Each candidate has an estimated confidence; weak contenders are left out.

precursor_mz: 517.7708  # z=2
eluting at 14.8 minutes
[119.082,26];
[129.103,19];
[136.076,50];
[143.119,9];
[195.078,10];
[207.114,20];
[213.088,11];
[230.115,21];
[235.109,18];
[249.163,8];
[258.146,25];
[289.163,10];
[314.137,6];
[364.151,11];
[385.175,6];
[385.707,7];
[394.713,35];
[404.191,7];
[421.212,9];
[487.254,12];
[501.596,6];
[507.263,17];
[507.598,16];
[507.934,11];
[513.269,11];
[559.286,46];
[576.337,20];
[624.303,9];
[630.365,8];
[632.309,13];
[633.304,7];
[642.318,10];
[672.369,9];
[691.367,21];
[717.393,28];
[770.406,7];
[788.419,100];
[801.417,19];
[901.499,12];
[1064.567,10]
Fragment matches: 289.163 y3 +GGR; 404.191 y4 +D; 630.365 y6 +LL; 717.393 y7 +S; 143.119 a2
Interpretation: VAM[Oxidation]SLLDGGR
How sure: probable
Mods: oxidation on M3; Chemical formula: C42H75N13O15S; Calculated mass: 1033.5226 Da; Intensity explained: 9%; Bonds covered: 4 of 9; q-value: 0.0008; Measured neutral mass: 1033.527 Da
Another precursor seems to contribute: TQSGIYLPDTAKEK/3 at m/z 517.61, with 230.115 b2; 487.254 b5; 576.337 y5; 691.367 y6; 788.419 y7; 901.499 y8; 1064.567 y9

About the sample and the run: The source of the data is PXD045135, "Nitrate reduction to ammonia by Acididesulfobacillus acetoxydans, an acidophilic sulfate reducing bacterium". Species: Acididesulfobacillus acetoxydans. Cleaved with trypsin. Note that the data were acquired on Orbitrap Exploris 480 with HCD fragmentation.